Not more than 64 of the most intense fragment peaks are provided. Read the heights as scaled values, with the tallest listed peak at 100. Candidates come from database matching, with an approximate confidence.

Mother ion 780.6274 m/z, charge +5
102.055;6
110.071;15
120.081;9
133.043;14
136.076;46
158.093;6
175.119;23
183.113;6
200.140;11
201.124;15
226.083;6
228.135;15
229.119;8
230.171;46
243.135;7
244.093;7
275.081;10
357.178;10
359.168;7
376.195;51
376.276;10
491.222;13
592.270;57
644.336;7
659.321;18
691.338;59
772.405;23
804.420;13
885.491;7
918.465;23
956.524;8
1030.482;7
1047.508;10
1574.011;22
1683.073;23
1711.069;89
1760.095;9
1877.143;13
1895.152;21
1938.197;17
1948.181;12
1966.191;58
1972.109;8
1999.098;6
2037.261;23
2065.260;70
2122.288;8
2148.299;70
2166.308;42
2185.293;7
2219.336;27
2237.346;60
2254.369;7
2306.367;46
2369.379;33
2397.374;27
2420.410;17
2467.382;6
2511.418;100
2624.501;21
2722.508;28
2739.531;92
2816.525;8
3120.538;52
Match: [TMT6plex]-TLNK[TMT6plex]VAMK[TMT6plex]HPSAVTAC[Carbamidomethyl]NLDLENLVTDSNR
Probability correct: 0.99
Not ruled out: none
Mods: a TMT 6/10/11-plex tag on the N-terminus, a TMT 6/10/11-plex tag on K4, a TMT 6/10/11-plex tag on K8 and carbamidomethylation on C16 | Precursor error: -0.2 ppm | Matched intensity: 81% | Cleavages seen: 19 of 28 | Measured neutral mass: 3898.101 Da
Interpreted peaks: imm(E) 102.055, imm(H) 110.071, imm(C(cam)) 133.043, y1-17 158.093, y1 175.119, internal VT-18 183.113, internal LN-28 200.140, internal VT 201.124, internal EN-18 226.083, internal LN 228.135, internal LD 229.119, whole tag 230.171, internal LE 243.135, internal EN 244.093, internal C[Carbamidomethyl]N 275.081, internal LEN 357.178, y3-17 359.168, y3 376.195, y4 491.222, y5 592.270, y6 691.338, y7 804.420, y8 918.465, y9-17 1030.482, y9 1047.508, b8 1574.011, a9 1683.073, b9 1711.069, b11-18 1877.143, b11 1895.152, a12 1938.197, b12-18 1948.181, b12 1966.191, a13 2037.261, b13 2065.260, b14-18 2148.299, b14 2166.308, b15-18 2219.336, b15 2237.346, a16 2369.379, b16 2397.374, b17 2511.418, b18 2624.501, b19-17 2722.508, b19 2739.531

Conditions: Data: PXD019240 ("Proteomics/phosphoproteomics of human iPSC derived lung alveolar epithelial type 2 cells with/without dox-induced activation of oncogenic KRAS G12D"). The sample under study is from Homo sapiens. Sample details: strain: iPSC line with NKX2-1 GFP and SFTPC tdTomato reporters; material: iPSC-derived alveolar epithelial type 2 cells; genotype: doxycycline-inducible KRAS G12D in AAVS1; extract: whole proteome; tmt mix: doxycycline vs vehicle. The proteins were cleaved with trypsin. The experiment used Q Exactive HF-X as its mass spectrometer. Charge deconvolution was applied to those fragments whose charge was readable.